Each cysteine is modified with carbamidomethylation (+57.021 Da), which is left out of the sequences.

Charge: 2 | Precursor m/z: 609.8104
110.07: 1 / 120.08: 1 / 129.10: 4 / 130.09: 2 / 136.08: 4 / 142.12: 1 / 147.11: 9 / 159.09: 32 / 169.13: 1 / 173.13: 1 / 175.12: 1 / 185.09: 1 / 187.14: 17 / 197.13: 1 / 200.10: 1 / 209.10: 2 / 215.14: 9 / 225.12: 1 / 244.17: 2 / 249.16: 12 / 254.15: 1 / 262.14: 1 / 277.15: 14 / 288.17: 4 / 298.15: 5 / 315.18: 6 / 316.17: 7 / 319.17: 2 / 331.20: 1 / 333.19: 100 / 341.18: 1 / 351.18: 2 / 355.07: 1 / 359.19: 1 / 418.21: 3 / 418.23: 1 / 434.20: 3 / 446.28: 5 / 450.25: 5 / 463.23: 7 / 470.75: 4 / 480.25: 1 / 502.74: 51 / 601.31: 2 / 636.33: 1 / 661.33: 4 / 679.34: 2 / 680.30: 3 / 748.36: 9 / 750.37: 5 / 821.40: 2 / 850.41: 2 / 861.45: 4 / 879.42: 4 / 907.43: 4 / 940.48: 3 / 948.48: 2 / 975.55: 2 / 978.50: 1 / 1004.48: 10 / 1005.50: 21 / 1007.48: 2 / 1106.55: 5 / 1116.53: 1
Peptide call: TLPGGIM[+15.9949]VN[+0.9840]GSR
Assignment confidence: confident, 99%
Mods: oxidation on M7 and deamidation on N9; Molecular formula: C50H87N15O18S; Precursor error: -1.0 ppm; Explained intensity: 26%; Backbone bonds with an ion: 7 of 11; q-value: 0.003; Protein's organism: Homo sapiens; Order not fixed by the main ion series: T1-L2, G5-I6, M7-V8, G10-S11
Matched peaks: y1 175.12, y3 319.17, y4 434.20, y6 680.30, y8 850.41, y9 907.43, y10 1004.48, y10^2 502.74, b2 215.14, y10-CH4SO 940.48, y10-CH4SO^2 470.75, b2-H2O 197.13, a2 187.14

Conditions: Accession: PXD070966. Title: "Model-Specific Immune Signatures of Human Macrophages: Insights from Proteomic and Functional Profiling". The specimen is from Homo sapiens. The sample: material: PBMC-derived macrophages; treatment: IFN-gamma; dose: 10 ng/mL; time: 48 h; medium: RPMI-1640 with 5% human serum and M-CSF. The peptides come from proteins digested with trypsin. Mass spectrometer Orbitrap Exploris 480, fragmentation HCD.